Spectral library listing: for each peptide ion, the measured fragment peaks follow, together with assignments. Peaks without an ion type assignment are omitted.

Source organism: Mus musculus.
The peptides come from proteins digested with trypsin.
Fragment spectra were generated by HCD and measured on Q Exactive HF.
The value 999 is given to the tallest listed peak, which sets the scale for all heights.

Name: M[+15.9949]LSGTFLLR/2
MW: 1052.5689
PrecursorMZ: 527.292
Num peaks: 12
120.081 309 immonium F
175.119 374 y1
197.129 219 b2-64
233.132 920 a2
261.127 256 b2
288.203 166 y2
401.287 111 y3
548.357 121 y4
706.425 328 y6
775.445 89 y7-18
793.457 999 y7
906.541 117 y8
Reliability: confident

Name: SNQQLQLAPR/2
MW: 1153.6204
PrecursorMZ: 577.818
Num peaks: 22
101.071 683 immonium Q
175.119 393 y1
185.056 202 b2-17
202.082 376 b2
242.150 156 int QL
255.145 149 y2-17
257.125 203 int QQ
272.172 999 y2
313.114 311 b3-17
330.141 265 b3
343.209 807 y3
441.172 142 b4-17
456.293 603 y4
458.199 150 b4
567.325 113 y5-17
571.285 94 b5
584.352 913 y5
697.436 982 y6
808.474 118 y7-17
825.494 766 y7
936.528 139 y8-17
953.554 332 y8
Reliability: confident